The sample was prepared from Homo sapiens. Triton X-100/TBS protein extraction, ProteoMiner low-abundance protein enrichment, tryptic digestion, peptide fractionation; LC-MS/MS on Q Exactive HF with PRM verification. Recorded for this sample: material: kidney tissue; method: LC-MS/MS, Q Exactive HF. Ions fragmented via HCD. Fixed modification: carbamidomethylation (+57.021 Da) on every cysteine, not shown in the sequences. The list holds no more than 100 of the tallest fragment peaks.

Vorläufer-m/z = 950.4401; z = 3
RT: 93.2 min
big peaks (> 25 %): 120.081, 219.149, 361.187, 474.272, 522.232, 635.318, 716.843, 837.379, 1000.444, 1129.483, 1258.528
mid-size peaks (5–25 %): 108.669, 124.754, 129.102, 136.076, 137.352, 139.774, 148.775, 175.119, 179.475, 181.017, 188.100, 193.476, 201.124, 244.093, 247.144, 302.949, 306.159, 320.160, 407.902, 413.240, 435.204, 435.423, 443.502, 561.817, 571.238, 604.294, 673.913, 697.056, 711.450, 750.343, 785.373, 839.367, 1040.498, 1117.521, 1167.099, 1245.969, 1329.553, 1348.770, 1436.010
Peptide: FVNLPTENELTFNAEEYSDISEMR with an M+1 precursor, probability 90%
Modified residues: none
Matched intensity: 69%
Protein match: Nck-associated protein 1 (NCKAP1, Q9Y2A7)
Measured neutral mass: 2848.298 Da (M+1 peak)
Order not shown by the fragments: F1-V2, P5-N13
Ion assignments: 120.081 is imm F; 136.076 is imm Y; 175.119 is y1; 201.124 is int(IS); 219.149 is a2; 244.093 is int(EN); 247.144 is b2; 306.159 is y2; 361.187 is b3; 435.204 is y3; 474.272 is b4; 522.232 is y4; 571.238 is int(PTENE); 635.318 is y5; 750.343 is y6; 837.379 is y7; 1000.444 is y8; 1129.483 is y9; 1258.528 is y10; 1329.553 is y11